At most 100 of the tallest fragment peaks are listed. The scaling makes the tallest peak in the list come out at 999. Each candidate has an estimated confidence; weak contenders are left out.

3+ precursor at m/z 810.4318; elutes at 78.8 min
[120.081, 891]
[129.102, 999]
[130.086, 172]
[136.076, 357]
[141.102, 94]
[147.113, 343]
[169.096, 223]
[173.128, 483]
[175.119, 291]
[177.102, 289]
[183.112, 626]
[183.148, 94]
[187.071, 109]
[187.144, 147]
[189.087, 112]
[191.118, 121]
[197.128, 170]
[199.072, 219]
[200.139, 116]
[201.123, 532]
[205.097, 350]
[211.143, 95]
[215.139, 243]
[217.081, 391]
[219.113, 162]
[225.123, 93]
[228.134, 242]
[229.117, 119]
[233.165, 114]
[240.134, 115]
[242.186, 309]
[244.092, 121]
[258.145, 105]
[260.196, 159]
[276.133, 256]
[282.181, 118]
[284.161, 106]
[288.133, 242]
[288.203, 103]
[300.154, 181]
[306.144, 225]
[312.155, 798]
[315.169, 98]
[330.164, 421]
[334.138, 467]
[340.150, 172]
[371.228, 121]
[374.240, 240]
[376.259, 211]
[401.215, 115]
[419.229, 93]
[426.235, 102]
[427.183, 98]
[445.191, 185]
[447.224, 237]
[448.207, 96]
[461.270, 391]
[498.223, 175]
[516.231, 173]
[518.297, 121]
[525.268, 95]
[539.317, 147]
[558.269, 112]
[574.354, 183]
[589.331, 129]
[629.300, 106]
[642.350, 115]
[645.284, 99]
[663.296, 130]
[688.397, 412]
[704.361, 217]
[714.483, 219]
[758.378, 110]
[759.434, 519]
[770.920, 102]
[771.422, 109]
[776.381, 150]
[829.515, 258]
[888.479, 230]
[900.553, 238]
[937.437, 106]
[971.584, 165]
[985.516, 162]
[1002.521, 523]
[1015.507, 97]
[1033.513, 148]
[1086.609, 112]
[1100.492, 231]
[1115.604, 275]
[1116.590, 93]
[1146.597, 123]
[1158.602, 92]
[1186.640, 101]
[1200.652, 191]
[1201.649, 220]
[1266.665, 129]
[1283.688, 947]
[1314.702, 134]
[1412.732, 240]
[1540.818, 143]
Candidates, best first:
- ISELDAFLKEPALNEANLSNLK - near certain
Mods: none | Theoretical neutral mass: 2428.2850 Da | Cleavages seen: 19 of 21 | Protein match: Proteasome activator complex subunit 1 (Psme1, P97371) | Observed mass: 2428.274 Da | Order not shown by the fragments: L4-D5, A6-F7
Fragment matches: {"120.081": "F immonium", "129.102": "y1-H2O", "130.086": "y1-NH3", "141.102": "int(PA-CO)", "147.113": "y1", "169.096": "int(PA)", "173.128": "a2", "183.112": "b2-H2O", "187.071": "int(DA)", "189.087": "int(SE-CO)", "191.118": "int(AF-CO)", "199.072": "int(SE-H2O)", "200.139": "int(LN-CO)", "201.123": "b2", "217.081": "int(SE)", "219.113": "int(AF)", "228.134": "int(LN)", "229.117": "int(LD)", "240.134": "int(KE-H2O)", "242.186": "y2-H2O", "244.092": "int(NE)", "258.145": "int(KE)", "260.196": "y2", "282.181": "int(PAL)", "300.154": "int(LDA)", "312.155": "b3-H2O", "330.164": "b3", "334.138": "int(DAF)", "371.228": "int(LKE)", "374.240": "y3", "426.235": "int(KEPA)", "445.191": "int(SELD)", "447.224": "int(LDAF)", "461.270": "y4", "518.297": "int(FLKE)", "525.268": "int(PALNE)", "558.269": "b5", "574.354": "y5", "642.350": "y12²⁺", "688.397": "y6", "758.378": "b7-H2O", "759.434": "y7", "770.920": "y14²⁺", "771.422": "b14²⁺", "776.381": "b7", "888.479": "y8", "985.516": "y18-NH3²⁺", "1002.521": "y9", "1115.604": "y10", "1146.597": "b10", "1158.602": "y21²⁺", "1186.640": "y11", "1266.665": "y12-NH3", "1283.688": "y12", "1314.702": "b12", "1412.732": "y13", "1540.818": "y14"}

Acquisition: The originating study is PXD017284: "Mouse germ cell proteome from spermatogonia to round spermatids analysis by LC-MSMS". organism=Mus musculus. The sample: material: male germ cells; fraction: fraction 3. The digestion used trypsin. Which instrument and fragmentation? Q Exactive HF and HCD.